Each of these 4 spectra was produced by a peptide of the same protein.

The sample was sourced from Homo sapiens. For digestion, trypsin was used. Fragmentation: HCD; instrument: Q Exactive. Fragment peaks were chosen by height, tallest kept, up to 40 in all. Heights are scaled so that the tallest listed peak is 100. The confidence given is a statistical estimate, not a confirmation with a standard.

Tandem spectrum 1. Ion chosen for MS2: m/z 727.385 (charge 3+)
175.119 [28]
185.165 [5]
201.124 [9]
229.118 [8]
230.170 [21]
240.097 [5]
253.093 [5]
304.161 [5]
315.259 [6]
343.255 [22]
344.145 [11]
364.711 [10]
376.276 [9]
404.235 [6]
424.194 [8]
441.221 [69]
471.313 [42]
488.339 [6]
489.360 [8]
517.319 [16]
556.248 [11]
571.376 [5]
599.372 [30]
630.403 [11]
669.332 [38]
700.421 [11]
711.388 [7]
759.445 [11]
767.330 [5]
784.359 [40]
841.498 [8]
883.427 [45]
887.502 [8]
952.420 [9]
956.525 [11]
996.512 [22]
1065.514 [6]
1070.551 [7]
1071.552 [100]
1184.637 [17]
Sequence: [TMT6plex]-LQQELDDLLVDLDHQ[Deamidated]R
Conf.: confident, 99%
What each peak is: 175.119 (y1), 201.124 (int LD-CO), 229.118 (int LD), 230.170 (tag ion), 253.093 (int DH), 304.161 (y2), 315.259 (a1), 343.255 (b1), 344.145 (int LDD), 424.194 (y3-NH3), 441.221 (y3), 471.313 (b2), 556.248 (y4), 571.376 (a3), 599.372 (b3), 669.332 (y5), 711.388 (b4-NH3), 767.330 (y6-NH3), 784.359 (y6), 841.498 (b5), 883.427 (y7), 956.525 (b6), 996.512 (y8), 1071.552 (b7), 1184.637 (b8)

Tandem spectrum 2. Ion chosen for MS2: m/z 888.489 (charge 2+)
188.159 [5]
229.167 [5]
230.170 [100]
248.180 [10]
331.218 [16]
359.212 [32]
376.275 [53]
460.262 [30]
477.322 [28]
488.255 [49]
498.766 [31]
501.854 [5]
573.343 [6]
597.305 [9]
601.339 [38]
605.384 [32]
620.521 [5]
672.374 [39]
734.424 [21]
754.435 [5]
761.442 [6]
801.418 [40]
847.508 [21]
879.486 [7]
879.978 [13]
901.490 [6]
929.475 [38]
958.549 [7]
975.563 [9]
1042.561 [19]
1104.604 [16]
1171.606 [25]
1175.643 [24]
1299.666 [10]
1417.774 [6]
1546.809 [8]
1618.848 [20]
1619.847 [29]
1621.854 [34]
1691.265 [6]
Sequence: [TMT6plex]-EELAEQLEQTK[TMT6plex]
Conf.: confident, 99%
What each peak is: 230.170 (tag ion), 331.218 (a1), 359.212 (b1), 376.275 (y1), 460.262 (a2), 477.322 (y2), 488.255 (b2), 573.343 (a3), 601.339 (b3), 605.384 (y3), 672.374 (b4), 734.424 (y4), 801.418 (b5), 847.508 (y5), 879.486 (parent-H2O++), 879.978 (parent-NH3++), 929.475 (b6), 975.563 (y6), 1042.561 (b7), 1104.604 (y7), 1171.606 (b8), 1175.643 (y8), 1299.666 (b9), 1417.774 (y10)

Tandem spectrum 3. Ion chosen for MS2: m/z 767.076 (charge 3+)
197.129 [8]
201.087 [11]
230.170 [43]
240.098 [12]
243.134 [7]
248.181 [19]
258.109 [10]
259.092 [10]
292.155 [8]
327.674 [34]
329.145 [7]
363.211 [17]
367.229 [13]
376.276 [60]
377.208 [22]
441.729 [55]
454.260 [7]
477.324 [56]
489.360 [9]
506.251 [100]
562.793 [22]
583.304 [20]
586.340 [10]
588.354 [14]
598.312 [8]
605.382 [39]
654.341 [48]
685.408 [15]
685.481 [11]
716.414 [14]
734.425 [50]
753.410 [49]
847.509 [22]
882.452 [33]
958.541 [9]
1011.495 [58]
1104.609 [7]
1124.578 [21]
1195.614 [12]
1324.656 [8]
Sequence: [TMT6plex]-HSQ[Deamidated]AVEELAEQLEQTK[TMT6plex]
Conf.: confident, 99%
What each peak is: 201.087 (int Q[Deamidated]A), 230.170 (tag ion), 240.098 (int EQ-H2O), 243.134 (int EL), 258.109 (int EQ), 259.092 (int EE), 292.155 (b3++), 327.674 (b4++), 329.145 (int AEQ), 367.229 (b1), 376.276 (y1), 377.208 (b5++), 441.729 (b6++), 454.260 (b2), 477.324 (y2), 506.251 (b7++), 562.793 (b8++), 583.304 (b3), 588.354 (y3-NH3), 598.312 (b9++), 605.382 (y3), 654.341 (b4), 716.414 (y4-H2O), 734.425 (y4), 753.410 (b5), 847.509 (y5), 882.452 (b6), 958.541 (y6-NH3), 1011.495 (b7), 1104.609 (y7), 1124.578 (b8), 1195.614 (b9), 1324.656 (b10)

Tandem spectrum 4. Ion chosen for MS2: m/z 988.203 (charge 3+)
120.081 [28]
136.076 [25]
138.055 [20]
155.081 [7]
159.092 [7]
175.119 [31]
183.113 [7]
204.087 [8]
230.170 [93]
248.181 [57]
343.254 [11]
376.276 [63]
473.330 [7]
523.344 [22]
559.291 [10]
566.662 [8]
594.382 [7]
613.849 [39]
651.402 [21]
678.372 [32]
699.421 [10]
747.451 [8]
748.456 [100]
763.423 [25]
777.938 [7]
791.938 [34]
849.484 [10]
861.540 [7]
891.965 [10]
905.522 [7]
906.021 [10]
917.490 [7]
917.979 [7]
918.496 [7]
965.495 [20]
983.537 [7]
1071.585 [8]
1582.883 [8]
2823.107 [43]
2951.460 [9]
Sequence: [TMT6plex]-DVDRIIGLDQ[Deamidated]VAGMSETALPGAFK[TMT6plex]
Conf.: confident, 99%
What each peak is: 120.081 (imm. F), 155.081 (int PG), 230.170 (tag ion), 376.276 (y1), 523.344 (y2), 559.291 (b3), 594.382 (y3), 613.849 (b9++), 651.402 (y4), 678.372 (b10++), 748.456 (y5), 763.423 (b12++), 791.938 (b13++), 861.540 (y6), 891.965 (b15-H2O++), 965.495 (b16++)

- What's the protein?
  Myosin-9 (MYH9, P35579).